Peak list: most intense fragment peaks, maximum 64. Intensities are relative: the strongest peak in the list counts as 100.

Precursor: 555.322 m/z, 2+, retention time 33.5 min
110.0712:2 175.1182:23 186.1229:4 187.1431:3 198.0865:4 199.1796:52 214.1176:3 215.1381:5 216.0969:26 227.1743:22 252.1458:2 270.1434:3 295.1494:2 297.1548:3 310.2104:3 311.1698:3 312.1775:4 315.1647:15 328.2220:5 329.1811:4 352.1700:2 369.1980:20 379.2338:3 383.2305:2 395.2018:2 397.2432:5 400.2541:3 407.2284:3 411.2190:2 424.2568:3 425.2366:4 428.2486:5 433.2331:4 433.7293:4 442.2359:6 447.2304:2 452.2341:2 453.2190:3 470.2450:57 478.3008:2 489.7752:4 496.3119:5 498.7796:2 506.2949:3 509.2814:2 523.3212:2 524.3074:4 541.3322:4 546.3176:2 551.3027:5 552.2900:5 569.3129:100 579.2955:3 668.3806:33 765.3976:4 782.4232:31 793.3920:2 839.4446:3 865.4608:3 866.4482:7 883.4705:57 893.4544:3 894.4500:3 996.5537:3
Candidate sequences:
#1 LLTNVVTGHR	firm, 99%
Calculated mass: 1108.6353 Da
Intensity explained: 91%
Bonds covered: 9 of 9
Species: Homo sapiens
Order taken from the database: none
Ions assigned: imm H at 110.0712 | y1 at 175.1182 | int. NV-CO at 186.1229 | int. LT-CO at 187.1431 | int. TN-H2O at 198.0865 | a2 at 199.1796 | int. NV at 214.1176 | int. LT at 215.1381 | int. TN at 216.0969 | b2 at 227.1743 | y2-NH3 at 295.1494 | int. TNV-H2O at 297.1548 | b3-H2O at 310.2104 | int. LTN-H2O at 311.1698 | y2 at 312.1775 | int. TNV at 315.1647 | b3 at 328.2220 | int. LTN at 329.1811 | y3-NH3 at 352.1700 | y3 at 369.1980 | int. VTGH at 395.2018 | b4-H2O at 424.2568 | b4-NH3 at 425.2366 | int. LTNV at 428.2486 | y8-H2O++ at 433.2331 | y8-NH3++ at 433.7293 | y8++ at 442.2359 | y4-H2O at 452.2341 | y4-NH3 at 453.2190 | y4 at 470.2450 | y9-H2O++ at 489.7752 | y9++ at 498.7796 | b5-H2O at 523.3212 | b5-NH3 at 524.3074 | b5 at 541.3322 | precursor-H2O++ at 546.3176 | y5-H2O at 551.3027 | y5-NH3 at 552.2900 | y5 at 569.3129 | y6 at 668.3806 | y7-NH3 at 765.3976 | y7 at 782.4232 | y8-H2O at 865.4608 | y8-NH3 at 866.4482 | y8 at 883.4705 | y9 at 996.5537

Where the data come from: Material from Homo sapiens was analysed. The spectra were recorded with HCD fragmentation.